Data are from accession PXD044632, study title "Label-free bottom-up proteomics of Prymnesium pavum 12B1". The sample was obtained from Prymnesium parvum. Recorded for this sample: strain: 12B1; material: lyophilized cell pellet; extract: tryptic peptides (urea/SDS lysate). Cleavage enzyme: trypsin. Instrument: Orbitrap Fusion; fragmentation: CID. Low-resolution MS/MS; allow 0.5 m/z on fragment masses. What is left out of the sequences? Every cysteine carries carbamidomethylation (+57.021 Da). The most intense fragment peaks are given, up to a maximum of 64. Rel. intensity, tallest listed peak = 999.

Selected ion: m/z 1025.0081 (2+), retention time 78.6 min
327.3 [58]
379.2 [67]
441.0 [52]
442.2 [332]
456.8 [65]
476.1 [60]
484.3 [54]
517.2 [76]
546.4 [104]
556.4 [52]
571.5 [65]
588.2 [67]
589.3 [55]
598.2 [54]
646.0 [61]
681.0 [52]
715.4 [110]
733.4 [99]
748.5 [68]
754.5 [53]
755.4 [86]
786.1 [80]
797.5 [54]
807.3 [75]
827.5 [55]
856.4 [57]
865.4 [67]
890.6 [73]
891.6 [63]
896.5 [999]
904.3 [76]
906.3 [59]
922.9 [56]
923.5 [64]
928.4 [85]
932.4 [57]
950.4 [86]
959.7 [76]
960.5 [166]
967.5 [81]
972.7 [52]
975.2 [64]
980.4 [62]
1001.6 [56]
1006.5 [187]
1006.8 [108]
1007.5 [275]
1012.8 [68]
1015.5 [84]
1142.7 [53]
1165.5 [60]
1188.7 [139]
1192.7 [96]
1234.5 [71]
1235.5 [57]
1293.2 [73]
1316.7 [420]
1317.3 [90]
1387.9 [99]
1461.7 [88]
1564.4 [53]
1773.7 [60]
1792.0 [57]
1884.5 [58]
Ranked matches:
* EQPPPLAPEPTISEPSMTK, probability 0.90
Mods: none | Monoisotopic mass: 2048.0136 Da | Bonds covered: 6 of 18 | Organism: Prymnesium parvum | Precursor neutral mass: 2048.002 Da
Fragment assignments: a3 at 327.3, y3 at 379.2, b7-18 at 715.4, b7 at 733.4, y17(2+) at 896.5, b9 at 959.7, y18(2+) at 960.5, y12 at 1316.7, y13 at 1387.9, y17 at 1792.0